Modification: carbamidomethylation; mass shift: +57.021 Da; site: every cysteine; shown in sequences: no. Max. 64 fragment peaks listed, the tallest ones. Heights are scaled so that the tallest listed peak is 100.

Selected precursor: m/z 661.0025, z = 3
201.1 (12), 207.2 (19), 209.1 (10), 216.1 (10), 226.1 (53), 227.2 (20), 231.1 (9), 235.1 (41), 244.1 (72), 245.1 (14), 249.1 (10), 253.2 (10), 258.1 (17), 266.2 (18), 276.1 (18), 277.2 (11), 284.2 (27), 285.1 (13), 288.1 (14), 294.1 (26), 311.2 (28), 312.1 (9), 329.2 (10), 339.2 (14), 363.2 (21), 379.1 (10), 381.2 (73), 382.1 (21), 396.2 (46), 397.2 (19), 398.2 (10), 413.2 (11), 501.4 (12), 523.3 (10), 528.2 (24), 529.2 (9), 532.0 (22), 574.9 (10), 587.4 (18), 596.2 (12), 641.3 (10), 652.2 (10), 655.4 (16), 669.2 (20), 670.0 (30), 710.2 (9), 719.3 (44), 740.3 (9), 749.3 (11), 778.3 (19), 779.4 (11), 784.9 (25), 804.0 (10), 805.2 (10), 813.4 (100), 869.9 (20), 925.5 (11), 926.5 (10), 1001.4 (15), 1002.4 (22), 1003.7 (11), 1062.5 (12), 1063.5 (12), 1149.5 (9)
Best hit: ENIGMVFQHFHLFPHK
Confidence: confident
Precursor error: +1.4 ppm | Matched intensity: 44% | Bond coverage: 9 of 15 | Protein: Arginine transport ATP-binding protein ArtM (artM, P54537) | Location: 77-92 | Stretches of unproven order: E1-N2, I3-M5, F7-Q8, L12-F13, H15-K16
Explained peaks:
- 216.1: a2
- 226.1: b2-H2O
- 244.1: b2
- 266.2: y2-H2O
- 284.2: y2
- 329.2: a3
- 339.2: b3-H2O
- 363.2: y3-H2O
- 381.2: y3
- 382.1: y3 13C
- 396.2: b4-H2O or b7++
- 528.2: y4 or b5-NH3
- 532.0: y8++
- 641.3: y5
- 669.2: y10++
- 719.3: y11++
- 778.3: y6
- 779.4: y6 13C
- 869.9: y14++
- 925.5: y7
- 1062.5: y8

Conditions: Sample from Bacillus subtilis subsp. subtilis NCIB 3610 = ATCC 6051 = DSM 10. Conditions of this sample: strain: NCIB 3610; material: pellicle biofilm cells; time: 28 h. Proteins were proteolysed with trypsin. Fragmentation: HCD. The fragment scans are low resolution (about ±0.5 m/z).